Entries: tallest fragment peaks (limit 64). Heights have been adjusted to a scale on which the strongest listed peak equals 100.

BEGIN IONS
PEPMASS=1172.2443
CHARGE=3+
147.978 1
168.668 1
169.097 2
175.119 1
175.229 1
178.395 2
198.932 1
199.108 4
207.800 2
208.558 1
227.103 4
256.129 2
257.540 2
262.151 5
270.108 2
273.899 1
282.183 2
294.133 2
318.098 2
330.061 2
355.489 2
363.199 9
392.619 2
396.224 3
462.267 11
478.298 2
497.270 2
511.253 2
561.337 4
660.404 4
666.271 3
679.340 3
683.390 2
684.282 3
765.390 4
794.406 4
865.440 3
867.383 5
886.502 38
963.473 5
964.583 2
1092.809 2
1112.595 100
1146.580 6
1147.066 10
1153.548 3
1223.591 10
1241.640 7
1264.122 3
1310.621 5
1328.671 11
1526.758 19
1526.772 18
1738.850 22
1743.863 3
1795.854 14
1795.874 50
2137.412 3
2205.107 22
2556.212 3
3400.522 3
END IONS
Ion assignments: 175.119 y1 +R | 262.151 y2 +S | 363.199 y3 +T | 462.267 y4 +V | 561.337 y5 +V | 660.404 y6 +V | 886.502 y8 +PE | 1112.595 y10 +PE | 1241.640 y11 +E | 1328.671 y12 +S | 1526.772 y14 +PT | 1738.850 y16 +PD | 1795.874 y17 +G | 2205.107 y21 | 1146.580 y22^2 +S | 1223.591 b13 | 1310.621 b14 +S | 270.108 b3-18 | 867.383 b9-18 | 169.097 int PA | 199.108 int TP | 227.103 int EP | 256.129 int GTP | 282.183 int PAL | 396.224 int PGLQ | 511.253 int PGLQD
Interpretation: EGTPGLQDSPVAASPALQGPDPTSEPEPEVVVTSR (0.90)
Formula: C150H240N40O57; Theoretical neutral mass: 3513.7111 Da; Mass error: -0.0 ppm; Bond coverage: 15 of 34; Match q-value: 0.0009; Taxon: Mus musculus

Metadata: The sample under study is from Mus musculus. Sample conditions: material: RNA pull-down eluate from differentiated neuronal cell lysate; extract: desthiobiotinylated RNA affinity purification. Digestion of the proteins employed trypsin. Acquisition was done on Q Exactive HF. Multiply charged fragments may be listed at their singly charged m/z, since the data were charge-deconvoluted.